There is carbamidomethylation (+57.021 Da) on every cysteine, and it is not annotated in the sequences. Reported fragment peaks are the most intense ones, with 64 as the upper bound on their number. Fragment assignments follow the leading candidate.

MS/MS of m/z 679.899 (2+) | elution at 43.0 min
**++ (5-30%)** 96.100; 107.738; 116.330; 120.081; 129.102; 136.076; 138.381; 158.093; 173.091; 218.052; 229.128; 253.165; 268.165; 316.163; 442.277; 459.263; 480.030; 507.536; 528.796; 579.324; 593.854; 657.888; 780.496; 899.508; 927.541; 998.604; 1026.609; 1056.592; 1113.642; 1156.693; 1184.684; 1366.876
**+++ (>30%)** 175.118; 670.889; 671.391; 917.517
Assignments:
  175.12 y1+ +R
  579.32 y5+
  917.52 y8+ +PLQ
  459.26 y8++
  593.85 y10++ +LR
  173.09 b2+ +AT
  442.28 b4+ +LR
  927.54 b8+
  1026.61 b9+ +V
  1113.64 b10+ +S
  1184.68 b11+ +A
  158.09 y1-NH3+
  229.13 y2-NH3+
  316.16 y3-NH3+
  899.51 y8-H2O+
  1056.59 y9-NH3+
  528.80 y9-NH3++
  268.17 b3-H2O+
  670.89 prec-H2O++
  671.39 prec-NH3++
  120.08 imm(F)
Proposed peptides:
1. ATLRPLQFVSAR	0.99
Theoretical neutral mass: 1357.7830 Da; Explained intensity: 75%; Bond coverage: 7 of 11; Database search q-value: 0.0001; Protein: 40S ribosomal protein S7 (ASPBRDRAFT_38579, A0A1L9UWV4); Location: 40-51; Stretches of unproven order: A1-T2, L3-R4, P5-Q7

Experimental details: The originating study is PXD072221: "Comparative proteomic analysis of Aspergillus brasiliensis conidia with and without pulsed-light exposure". Sample from Aspergillus brasiliensis CBS 101740. Conditions of this sample: strain: CBS 101740; material: conidia; treatment: pulsed light; dose: 1.24 J/cm2. The protein sample was treated with trypsin for digestion. Mass spectrometer: Q Exactive HF.